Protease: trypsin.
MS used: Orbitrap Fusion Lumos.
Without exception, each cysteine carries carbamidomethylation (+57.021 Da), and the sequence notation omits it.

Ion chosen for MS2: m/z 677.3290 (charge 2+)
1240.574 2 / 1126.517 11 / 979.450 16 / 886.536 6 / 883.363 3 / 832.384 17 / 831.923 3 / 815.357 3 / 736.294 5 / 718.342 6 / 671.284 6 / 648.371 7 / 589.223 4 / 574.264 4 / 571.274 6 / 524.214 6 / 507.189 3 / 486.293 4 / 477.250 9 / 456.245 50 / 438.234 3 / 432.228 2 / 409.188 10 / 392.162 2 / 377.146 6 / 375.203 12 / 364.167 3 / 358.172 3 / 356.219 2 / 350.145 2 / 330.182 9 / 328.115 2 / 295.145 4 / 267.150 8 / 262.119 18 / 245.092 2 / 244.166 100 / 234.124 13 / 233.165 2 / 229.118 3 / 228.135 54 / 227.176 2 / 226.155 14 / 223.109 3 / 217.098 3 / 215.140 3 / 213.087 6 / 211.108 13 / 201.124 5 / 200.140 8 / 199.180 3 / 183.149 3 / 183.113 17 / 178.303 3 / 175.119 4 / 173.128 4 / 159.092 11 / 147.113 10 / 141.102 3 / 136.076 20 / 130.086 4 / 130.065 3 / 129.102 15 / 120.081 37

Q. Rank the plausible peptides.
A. LNFFDFNPDPK
Probability: 99%

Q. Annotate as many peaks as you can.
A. immonium F = 120.081, y1-H2O = 129.102, y1-NH3 = 130.086, y1 = 147.113, a2 = 200.140, b2-NH3 = 211.108, internal PD = 213.087, y2-H2O = 226.155, b2 = 228.135, internal NF-CO = 234.124, y2 = 244.166, internal NF = 262.119, internal FF-CO = 267.150, internal FF = 295.145, b3-NH3 = 358.172, b3 = 375.203, internal DFN = 377.146, internal NFF = 409.188, y4-H2O = 438.234, y4 = 456.245, internal NFFD = 524.214, y7-NH3 = 815.357, y7 = 832.384, y8 = 979.450, y9 = 1126.517, y10 = 1240.574

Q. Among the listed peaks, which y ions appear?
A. y1, y2, y4, y7, y8, y9 and y10.